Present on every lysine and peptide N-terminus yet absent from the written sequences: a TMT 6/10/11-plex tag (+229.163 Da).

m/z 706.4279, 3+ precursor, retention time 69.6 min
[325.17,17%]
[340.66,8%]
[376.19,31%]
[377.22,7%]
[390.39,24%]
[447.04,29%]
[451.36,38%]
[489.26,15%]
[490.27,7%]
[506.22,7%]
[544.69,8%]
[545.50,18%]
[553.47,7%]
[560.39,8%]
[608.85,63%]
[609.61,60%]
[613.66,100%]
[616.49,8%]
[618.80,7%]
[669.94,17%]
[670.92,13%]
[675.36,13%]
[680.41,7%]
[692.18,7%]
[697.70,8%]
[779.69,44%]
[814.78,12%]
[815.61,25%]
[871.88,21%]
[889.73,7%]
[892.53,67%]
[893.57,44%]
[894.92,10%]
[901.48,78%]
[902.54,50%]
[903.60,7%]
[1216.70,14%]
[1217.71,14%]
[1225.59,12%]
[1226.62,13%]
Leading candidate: ISHLVLPVQPEN[Deamidated]ALK
How sure: 0.98
Lower-ranked matches: none found
Modifications: deamidation on N12
Monoisotopic mass: 2116.2662 Da
Mass error: -2.0 ppm
Explained intensity: 76%
Backbone bonds with an ion: 9 of 14
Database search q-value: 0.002
Taxon: Homo sapiens
Residues whose order the peaks leave open: I1-L4, P7-V8, P10-E11
Peak labels: 340.66 is b4++ | 376.19 is y1 | 377.22 is y1 isotope | 390.39 is b5++ | 447.04 is b6++ | 451.36 is y6++ | 489.26 is y2 | 506.22 is y7-H2O++ | 544.69 is b8++ | 560.39 is y3 | 608.85 is b9++ | 613.66 is y9++ | 669.94 is y10++ | 675.36 is y4 | 680.41 is b4 | 779.69 is b12++ | 814.78 is b13++ | 871.88 is b14++ | 892.53 is b6 | 893.57 is b6 isotope | 901.48 is y6 | 902.54 is y6 isotope | 1216.70 is b9 | 1225.59 is y9

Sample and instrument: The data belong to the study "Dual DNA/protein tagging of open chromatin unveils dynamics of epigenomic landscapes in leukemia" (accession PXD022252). Sample origin: Homo sapiens. Sample conditions: material: nuclear lysate; extract: streptavidin enrichment of biotin-tagged chromatin proteins. Proteolysis: trypsin. Instrument and fragmentation method: LTQ Orbitrap, CID. Fragments were measured at unit resolution, so match them within 0.5 m/z.